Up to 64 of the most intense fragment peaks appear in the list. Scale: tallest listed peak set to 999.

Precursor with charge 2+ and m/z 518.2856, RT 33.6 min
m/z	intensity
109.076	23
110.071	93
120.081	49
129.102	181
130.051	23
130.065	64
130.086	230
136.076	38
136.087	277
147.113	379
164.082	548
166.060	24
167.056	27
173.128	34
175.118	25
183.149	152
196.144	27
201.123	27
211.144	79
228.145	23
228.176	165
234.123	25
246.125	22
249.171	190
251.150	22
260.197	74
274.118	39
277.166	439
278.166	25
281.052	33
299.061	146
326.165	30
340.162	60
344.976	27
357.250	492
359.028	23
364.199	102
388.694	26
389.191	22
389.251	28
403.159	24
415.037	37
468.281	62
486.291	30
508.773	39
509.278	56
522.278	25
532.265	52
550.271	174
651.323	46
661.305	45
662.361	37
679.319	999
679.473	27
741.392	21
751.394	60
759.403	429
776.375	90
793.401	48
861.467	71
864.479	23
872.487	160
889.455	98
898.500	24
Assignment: [Delta:H(2)C(2)]-HISWEPIK
How sure: moderate
Also possible: -
Neutral mass: 1034.557 Da
Peak assignments:
y1: 147.113
y2: 260.197
y3: 357.250
y4: 486.291
y6: 759.403
y7: 872.487
b1: 164.082
b2: 277.166
b3: 364.199
b5: 679.319
b5++: 340.162
b6: 776.375
b6++: 388.694
b7: 889.455
y1-H2O: 129.102
y1-NH3: 130.086
y4-H2O: 468.281
y6-H2O: 741.392
b4-H2O: 532.265
b5-H2O: 661.305
a1: 136.087
a2: 249.171
a5: 651.323
a7: 861.467
precursor-H2O++: 509.278
int IS-CO: 173.128
int PI-CO: 183.149
int IS: 201.123
int PI: 211.144
int SW-CO: 246.125
int SW: 274.118
int SWE: 403.159
imm H: 110.071

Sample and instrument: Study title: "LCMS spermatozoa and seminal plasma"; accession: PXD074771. Taxonomy: Equus caballus. Paired proteomic comparison of seminal plasma and spermatozoa fractions obtained from the same ejaculates of adult stallions. The aim is to compare abundance-based functional specialization between the two semen compartments. Conditions of this sample: material: seminal plasma. The protease used was trypsin. Fragmentation by HCD; spectra measured on Q Exactive HF.